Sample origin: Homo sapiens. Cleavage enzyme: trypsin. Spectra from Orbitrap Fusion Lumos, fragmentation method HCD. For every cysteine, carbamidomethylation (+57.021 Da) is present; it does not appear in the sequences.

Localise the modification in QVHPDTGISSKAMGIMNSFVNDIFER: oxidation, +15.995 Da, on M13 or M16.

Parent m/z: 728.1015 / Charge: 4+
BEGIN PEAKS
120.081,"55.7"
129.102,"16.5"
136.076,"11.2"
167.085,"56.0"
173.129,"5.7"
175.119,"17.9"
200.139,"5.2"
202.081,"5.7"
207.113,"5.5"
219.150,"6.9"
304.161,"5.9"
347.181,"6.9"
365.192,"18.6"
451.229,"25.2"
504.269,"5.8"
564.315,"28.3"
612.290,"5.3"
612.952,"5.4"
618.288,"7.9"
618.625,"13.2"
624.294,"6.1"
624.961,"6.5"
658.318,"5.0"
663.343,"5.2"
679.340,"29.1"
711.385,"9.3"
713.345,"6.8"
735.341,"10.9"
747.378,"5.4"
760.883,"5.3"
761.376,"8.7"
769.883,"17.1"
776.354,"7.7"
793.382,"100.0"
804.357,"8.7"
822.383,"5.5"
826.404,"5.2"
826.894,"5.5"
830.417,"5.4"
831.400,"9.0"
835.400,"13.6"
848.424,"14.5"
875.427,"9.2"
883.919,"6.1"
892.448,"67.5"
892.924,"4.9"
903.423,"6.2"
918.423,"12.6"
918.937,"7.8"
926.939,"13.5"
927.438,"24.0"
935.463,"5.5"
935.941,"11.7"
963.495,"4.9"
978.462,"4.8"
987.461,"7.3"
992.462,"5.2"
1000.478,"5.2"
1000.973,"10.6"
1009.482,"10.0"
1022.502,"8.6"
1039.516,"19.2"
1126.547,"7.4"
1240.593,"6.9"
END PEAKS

On the basis of b(14)++ at 713.345 and b(15)++ at 769.883, the site that fits is M13, not M16. QVHPDTGISSKAM(+15.99)GIMNSFVNDIFER, with M13 as the site.

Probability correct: 98%
Interpreted peaks: 175.119 y(1), 304.161 y(2), 451.229 y(3), 564.315 y(4), 679.340 y(5), 793.382 y(6), 892.448 y(7), 1039.516 y(8), 1126.547 y(9), 1240.593 y(10), 365.192 b(3), 735.341 b(7), 848.424 b(8), 935.463 b(9), 713.345 b(14)++, 769.883 b(15)++, 835.400 b(16)++, 935.941 b(18)++, 624.294 b(18)+++, 1009.482 b(19)++, 776.354 y(6)-NH3, 875.427 y(7)-NH3, 612.290 y(10)-NH3++, 347.181 b(3)-H2O, 830.417 b(8)-H2O, 831.400 b(8)-NH3, 918.423 b(9)-NH3, 760.883 b(15)-H2O++, 761.376 b(15)-NH3++, 826.404 b(16)-H2O++, 826.894 b(16)-NH3++, 883.919 b(17)-NH3++, 926.939 b(18)-H2O++, 927.438 b(18)-NH3++, 1000.478 b(19)-H2O++, 1000.973 b(19)-NH3++, 200.139 a(2), 202.081 int(NS), 120.081 Imm-F